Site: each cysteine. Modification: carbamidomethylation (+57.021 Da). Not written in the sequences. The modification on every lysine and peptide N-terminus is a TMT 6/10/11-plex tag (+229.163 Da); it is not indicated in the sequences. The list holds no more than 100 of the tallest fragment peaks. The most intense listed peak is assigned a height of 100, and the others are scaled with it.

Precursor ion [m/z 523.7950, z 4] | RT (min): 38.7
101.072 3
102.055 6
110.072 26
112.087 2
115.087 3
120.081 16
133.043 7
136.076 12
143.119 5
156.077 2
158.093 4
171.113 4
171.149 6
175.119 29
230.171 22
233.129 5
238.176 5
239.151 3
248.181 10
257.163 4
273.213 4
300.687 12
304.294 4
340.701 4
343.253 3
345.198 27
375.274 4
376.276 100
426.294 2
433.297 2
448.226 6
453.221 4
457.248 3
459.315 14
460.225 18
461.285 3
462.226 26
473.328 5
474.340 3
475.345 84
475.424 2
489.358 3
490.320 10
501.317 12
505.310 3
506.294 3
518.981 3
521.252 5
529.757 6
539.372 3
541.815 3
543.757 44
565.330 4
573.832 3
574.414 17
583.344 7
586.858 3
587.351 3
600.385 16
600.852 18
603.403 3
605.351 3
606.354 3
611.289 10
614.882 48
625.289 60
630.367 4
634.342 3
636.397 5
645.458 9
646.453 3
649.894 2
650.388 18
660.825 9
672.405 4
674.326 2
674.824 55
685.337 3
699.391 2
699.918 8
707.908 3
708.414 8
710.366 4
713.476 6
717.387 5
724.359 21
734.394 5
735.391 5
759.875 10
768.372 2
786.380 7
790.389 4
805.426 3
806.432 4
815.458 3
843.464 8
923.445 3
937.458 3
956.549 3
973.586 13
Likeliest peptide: DDPQTHYYVVAVVK, probability 0.99
PTMs: only the fixed ones | Chemical formula: C91[13C]8H152N20[15N]2O27 | Calculated monoisotopic mass: 2091.1406 Da | Precursor error: +4.9 ppm | Explained intensity: 55% | Backbone bonds with an ion: 12 of 13 | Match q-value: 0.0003
Ion assignments: imm Q (101.072), imm H (110.072), imm Y (136.076), int. VA-CO (143.119), int. VA (171.113), whole tag (230.171), y2++ (238.176), b1 (345.198), y1 (376.276), b6-H2O++ (453.221), b2 (460.225), b6++ (462.226), y2 (475.345), b7++ (543.757), y3 (574.414), b8++ (625.289), y4 (645.458), b9++ (674.824), b4 (685.337), b10++ (724.359), b11++ (759.875), b5-H2O (768.372), b5 (786.380), b6 (923.445)

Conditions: Sample origin: Rattus norvegicus. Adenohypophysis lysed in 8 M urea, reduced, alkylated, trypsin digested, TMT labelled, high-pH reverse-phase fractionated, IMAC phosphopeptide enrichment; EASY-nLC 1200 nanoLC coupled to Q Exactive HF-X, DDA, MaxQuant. Proteins were proteolysed with trypsin. Peptides were fragmented with HCD.